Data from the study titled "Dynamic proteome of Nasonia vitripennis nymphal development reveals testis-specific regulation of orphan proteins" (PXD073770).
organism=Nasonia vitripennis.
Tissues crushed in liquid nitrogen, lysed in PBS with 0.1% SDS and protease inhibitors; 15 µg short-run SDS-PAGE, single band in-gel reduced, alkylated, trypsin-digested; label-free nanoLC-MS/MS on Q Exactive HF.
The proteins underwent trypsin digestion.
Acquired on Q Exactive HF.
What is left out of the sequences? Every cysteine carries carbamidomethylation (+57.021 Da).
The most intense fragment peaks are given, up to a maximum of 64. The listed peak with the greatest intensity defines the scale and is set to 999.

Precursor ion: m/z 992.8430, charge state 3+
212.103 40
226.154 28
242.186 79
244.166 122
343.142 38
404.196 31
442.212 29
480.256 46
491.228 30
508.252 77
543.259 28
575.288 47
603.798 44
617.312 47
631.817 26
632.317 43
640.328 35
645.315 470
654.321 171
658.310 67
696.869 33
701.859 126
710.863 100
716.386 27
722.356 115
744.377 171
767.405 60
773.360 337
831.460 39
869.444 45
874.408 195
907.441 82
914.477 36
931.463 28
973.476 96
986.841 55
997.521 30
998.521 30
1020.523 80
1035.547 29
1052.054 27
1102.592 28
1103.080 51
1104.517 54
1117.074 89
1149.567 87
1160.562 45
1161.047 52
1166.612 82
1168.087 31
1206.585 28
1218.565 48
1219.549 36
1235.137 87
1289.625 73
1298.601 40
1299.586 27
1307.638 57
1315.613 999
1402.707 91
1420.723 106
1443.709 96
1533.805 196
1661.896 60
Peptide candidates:
1) ALADHHVYLEGTLLKPNMVTPGQSCPK 0.99
Mods: only the fixed ones | Error: +2.5 ppm | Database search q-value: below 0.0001 | Source protein: Fructose-bisphosphate aldolase (100118253, A0A7M7Q3V4) | Protein positions: 218-244 | Residues whose order the peaks leave open: A1-L2, A3-H5, P21-Q23, P26-K27
Peak identities:
- y2, 244.166
- y3, 404.196
- y4, 491.228
- y7, 773.360
- y8, 874.408
- y9, 973.476
- y10, 1104.517
- y11, 1218.565
- y12, 1315.613
- y12^2+, 658.310
- y13, 1443.709
- y13^2+, 722.356
- y17^2+, 914.477
- y19^2+, 1035.547
- y20^2+, 1117.074
- y21^2+, 1166.612
- y22^2+, 1235.137
- y25^3+, 931.463
- b5, 508.252
- b6, 645.315
- b7, 744.377
- b8, 907.441
- b9, 1020.523
- b10, 1149.567
- b10^2+, 575.288
- b11, 1206.585
- b11^2+, 603.798
- b12, 1307.638
- b12^2+, 654.321
- b13, 1420.723
- b13^2+, 710.863
- b14, 1533.805
- b14^2+, 767.405
- b15, 1661.896
- b15^2+, 831.460
- b19^2+, 1052.054
- y2-18, 226.154
- b12-18, 1289.625
- b13-18, 1402.707
- b13-18^2+, 701.859
- a5, 480.256
- a6, 617.312
- a7, 716.386
- prec-18^3+, 986.841
- int PN, 212.103
- int LK, 242.186
- int PNM, 343.142
- int PNMV, 442.212
- int PNMVT, 543.259